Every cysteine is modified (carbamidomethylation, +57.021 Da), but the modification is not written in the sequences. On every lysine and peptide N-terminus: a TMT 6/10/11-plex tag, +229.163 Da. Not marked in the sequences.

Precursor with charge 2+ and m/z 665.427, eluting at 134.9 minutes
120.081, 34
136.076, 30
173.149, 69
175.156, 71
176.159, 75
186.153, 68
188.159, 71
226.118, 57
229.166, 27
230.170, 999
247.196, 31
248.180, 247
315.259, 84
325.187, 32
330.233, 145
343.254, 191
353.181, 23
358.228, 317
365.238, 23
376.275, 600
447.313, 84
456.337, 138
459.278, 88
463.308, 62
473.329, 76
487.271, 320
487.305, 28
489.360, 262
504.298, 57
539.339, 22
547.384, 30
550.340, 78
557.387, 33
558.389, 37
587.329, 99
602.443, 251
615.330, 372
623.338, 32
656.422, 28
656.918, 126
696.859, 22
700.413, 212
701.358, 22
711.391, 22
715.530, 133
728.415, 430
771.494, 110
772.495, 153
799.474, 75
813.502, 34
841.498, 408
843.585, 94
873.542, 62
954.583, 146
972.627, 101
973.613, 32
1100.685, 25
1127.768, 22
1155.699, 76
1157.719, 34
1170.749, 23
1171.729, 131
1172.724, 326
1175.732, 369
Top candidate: QEQLLLK
Confidence: 99%
Modifications: only the fixed ones; Molecular formula: C55[13C]8H110N12[15N]2O16; Theoretical neutral mass: 1328.8433 Da; Share of listed intensity explained: 59%; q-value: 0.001; Protein's organism: Homo sapiens; Precursor neutral mass: 1328.839 Da
Assigned peaks:
230.170: intact tag
376.275: y1
728.415: b4
841.498: b5
615.330: b3
487.271: b2
358.228: b1
489.360: y2
602.443: y3
954.583: b6
330.233: a1
715.530: y4
656.918: p-NH3²⁺
972.627: y6
587.329: a3
843.585: y5
459.278: a2
813.502: a5
656.422: p-H2O²⁺
711.391: b4-NH3

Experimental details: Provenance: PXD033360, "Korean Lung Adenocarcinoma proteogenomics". The sample was taken from Homo sapiens. Recorded for this sample: material: lung tissue; clinical group: never-smoker lung adenocarcinoma without EGFR or ALK alteration; extract: tryptic peptides, high-pH reversed-phase fraction, global proteome; fraction: 1. Peptides were generated by digestion with trypsin. The measurements used Q Exactive as the mass spectrometer and HCD for fragmentation.